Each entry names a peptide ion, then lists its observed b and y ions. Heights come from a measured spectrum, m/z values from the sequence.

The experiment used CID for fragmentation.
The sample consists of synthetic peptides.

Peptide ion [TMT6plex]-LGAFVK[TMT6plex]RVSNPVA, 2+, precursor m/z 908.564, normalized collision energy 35
286.176 10 y(3)
343.254 50 b(1)
400.276 60 b(2)
471.313 50 b(3)
537.857 20 b(6)^2+
586.320 20 y(6)
599.877 20 y(9)^2+
615.908 120 b(7)^2+
618.381 70 b(4)
665.442 100 b(8)^2+
673.411 30 y(10)^2+
708.958 120 b(9)^2+
717.450 130 b(5)
737.441 80 y(12)^2+
742.421 100 y(7)
765.980 999 b(10)^2+
814.506 400 b(11)^2+
864.040 509 b(12)^2+
1074.708 50 b(6)
1099.678 90 y(8)
1198.747 50 y(9)
1230.809 20 b(7)
1329.877 20 b(8)
1345.815 70 y(10)
1416.909 50 b(9)
1473.874 150 y(12)
1530.952 60 b(10)

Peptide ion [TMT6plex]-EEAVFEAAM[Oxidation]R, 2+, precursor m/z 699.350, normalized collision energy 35
359.213 210 b(1)
393.191 10 y(3)
464.229 300 y(4)
488.255 370 b(2)
559.292 240 b(3)
593.271 40 y(5)
658.361 649 b(4)
740.340 130 y(6)
805.429 280 b(5)
839.408 80 y(7)
910.445 200 y(8)
934.472 999 b(6)
1005.509 250 b(7)
1039.488 120 y(9)
1076.546 300 b(8)
1223.582 80 b(9)

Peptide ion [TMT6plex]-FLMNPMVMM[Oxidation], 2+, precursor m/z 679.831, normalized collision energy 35
297.094 559 y(2)
377.239 40 b(1)
396.162 100 y(3)
490.323 60 b(2)
527.203 20 y(4)
621.363 100 b(3)
624.255 300 y(5)
735.406 340 b(4)
738.298 60 y(6)
869.339 30 y(7)
963.499 200 b(6)
982.423 10 y(8)
1062.568 999 b(7)
1193.608 270 b(8)

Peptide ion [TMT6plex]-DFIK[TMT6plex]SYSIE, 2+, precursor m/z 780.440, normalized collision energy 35
345.197 140 b(1)
481.807 180 b(4)^2+
492.266 90 b(2)
511.240 50 y(4)
525.323 170 b(5)^2+
598.272 60 y(5)
605.350 80 b(3)
606.855 420 b(6)^2+
650.371 999 b(7)^2+
706.913 450 b(8)^2+
955.530 140 y(6)
962.608 30 b(4)
1049.640 10 b(5)
1068.614 70 y(7)
1212.703 10 b(6)
1215.682 130 y(8)
1299.735 10 b(7)

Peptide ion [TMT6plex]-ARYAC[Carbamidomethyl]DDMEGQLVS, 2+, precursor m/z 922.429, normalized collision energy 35
457.308 10 b(2)
541.250 100 b(7)^2+
606.771 20 b(8)^2+
671.292 140 b(9)^2+
691.409 20 b(4)
699.803 30 b(10)^2+
763.832 799 b(11)^2+
820.374 999 b(12)^2+
869.908 889 b(13)^2+
878.392 20 y(8)
966.466 130 b(6)
1081.493 140 b(7)
1212.534 20 b(8)
1341.577 40 b(9)
1398.598 20 b(10)
1526.656 40 b(11)
1639.741 20 b(12)

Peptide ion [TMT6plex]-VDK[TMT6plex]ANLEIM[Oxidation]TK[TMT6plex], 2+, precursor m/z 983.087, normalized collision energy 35
444.266 250 b(2)
761.457 999 y(9)^2+
872.561 500 b(4)
1228.730 500 b(7)
1341.814 250 b(8)

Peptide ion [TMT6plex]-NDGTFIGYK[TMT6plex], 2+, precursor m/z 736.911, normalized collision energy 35
344.213 140 b(1)
376.276 270 y(1)
459.240 999 b(2)
516.262 60 b(3)
539.339 160 y(2)
565.308 10 y(8)^2+
596.361 679 y(3)
617.309 180 b(4)
709.445 290 y(4)
764.378 290 b(5)
856.513 210 y(5)
877.462 410 b(6)
934.483 140 b(7)
957.561 60 y(6)
1014.582 999 y(7)
1097.547 190 b(8)
1129.609 140 y(8)

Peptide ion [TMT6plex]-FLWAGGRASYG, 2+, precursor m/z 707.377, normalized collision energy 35
239.103 50 y(2)
326.135 20 y(3)
377.239 809 b(1)
397.172 10 y(4)
462.720 160 y(9)^2+
490.323 699 b(2)
509.295 350 b(7)^2+
519.262 10 y(10)^2+
544.814 120 b(8)^2+
553.273 50 y(5)
588.330 340 b(9)^2+
610.294 60 y(6)
667.316 440 y(7)
669.861 480 b(10)^2+
676.402 719 b(3)
738.353 619 y(8)
747.439 450 b(4)
804.461 150 b(5)
861.482 130 b(6)
924.432 999 y(9)
1017.583 20 b(7)
1037.516 769 y(10)
1088.620 10 b(8)
1175.652 30 b(9)

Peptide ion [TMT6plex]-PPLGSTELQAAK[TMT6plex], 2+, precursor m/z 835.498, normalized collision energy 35
327.223 20 b(1)
376.276 729 y(1)
424.276 30 b(2)
447.313 529 y(2)
518.350 519 y(3)
537.360 260 b(3)
538.811 40 y(8)^2+
567.322 10 y(9)^2+
594.381 310 b(4)
623.864 20 y(10)^2+
646.409 390 y(4)
672.390 20 y(11)^2+
681.413 180 b(5)
759.493 679 y(5)
782.461 150 b(6)
888.535 280 y(6)
911.504 949 b(7)
989.583 390 y(7)
1024.588 509 b(8)
1076.615 320 y(8)
1133.636 509 y(9)
1152.646 749 b(9)
1223.683 609 b(10)
1246.720 120 y(10)
1294.720 639 b(11)
1343.773 999 y(11)

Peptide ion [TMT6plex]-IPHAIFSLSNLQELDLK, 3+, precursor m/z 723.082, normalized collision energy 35
244.658 29 y(4)^2+
260.197 157 y(2)
289.187 485 b(3)^2+
324.705 899 b(4)^2+
343.254 328 b(1)
375.224 314 y(3)
381.247 828 b(5)^2+
429.750 29 y(7)^2+
440.307 371 b(2)
454.781 928 b(6)^2+
486.772 57 y(8)^2+
488.308 285 y(4)
498.297 428 b(7)^2+
530.288 71 y(9)^2+
554.839 200 b(8)^2+
577.366 328 b(3)
586.830 243 y(10)^2+
598.355 500 b(9)^2+
617.350 471 y(5)
630.346 86 y(11)^2+
648.403 228 b(4)
655.377 528 b(10)^2+
703.880 442 y(12)^2+
711.919 771 b(11)^2+
745.409 471 y(6)
760.422 100 y(13)^2+
761.487 314 b(5)
775.948 328 b(12)^2+
795.940 29 y(14)^2+
840.470 771 b(13)^2+
858.493 328 y(7)
864.470 86 y(15)^2+
897.012 528 b(14)^2+
908.556 100 b(6)
912.996 214 y(16)^2+
954.525 913 b(15)^2+
972.536 442 y(8)
995.588 71 b(7)
1011.067 599 b(16)^2+
1059.568 999 y(9)
1108.672 43 b(8)
1172.652 185 y(10)
1195.704 29 b(9)
1259.684 271 y(11)
1406.753 243 y(12)
1519.837 43 y(13)